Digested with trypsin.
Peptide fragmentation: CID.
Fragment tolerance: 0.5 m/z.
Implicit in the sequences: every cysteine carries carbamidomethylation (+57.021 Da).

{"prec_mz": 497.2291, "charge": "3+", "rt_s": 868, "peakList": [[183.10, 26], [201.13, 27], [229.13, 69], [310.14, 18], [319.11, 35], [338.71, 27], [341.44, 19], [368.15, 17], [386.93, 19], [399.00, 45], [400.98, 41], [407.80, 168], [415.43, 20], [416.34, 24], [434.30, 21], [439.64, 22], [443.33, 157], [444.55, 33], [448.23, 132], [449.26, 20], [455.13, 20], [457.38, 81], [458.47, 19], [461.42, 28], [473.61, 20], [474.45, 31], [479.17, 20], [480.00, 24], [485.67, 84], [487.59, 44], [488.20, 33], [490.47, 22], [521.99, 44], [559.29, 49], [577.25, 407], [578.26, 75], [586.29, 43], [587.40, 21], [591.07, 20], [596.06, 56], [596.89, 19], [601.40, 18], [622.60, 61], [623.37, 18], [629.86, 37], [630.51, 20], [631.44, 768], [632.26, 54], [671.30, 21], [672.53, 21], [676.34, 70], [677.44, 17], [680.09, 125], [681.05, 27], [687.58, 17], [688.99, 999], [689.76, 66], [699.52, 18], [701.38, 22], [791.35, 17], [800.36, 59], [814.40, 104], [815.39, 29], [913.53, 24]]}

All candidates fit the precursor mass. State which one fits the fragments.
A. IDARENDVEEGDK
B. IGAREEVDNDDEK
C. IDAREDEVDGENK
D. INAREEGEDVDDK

The answer is A.

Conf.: almost certain
Fragment ions: y3 (319.11); y4 (448.23); y5 (577.25); y6 (676.34); y6(2+) (338.71); y7 (791.35); y11(2+) (631.44); y12(2+) (688.99); b2 (229.13); b7 (814.40); b7(2+) (407.80); b8 (913.53); b8(2+) (457.38); b10(2+) (586.29); y5-H2O (559.29); y12-H2O(2+) (680.09); a2 (201.13); y4 M+1 (449.26); y5 M+1 (578.26); y6 M+1 (677.44); b7 M+1 (815.39)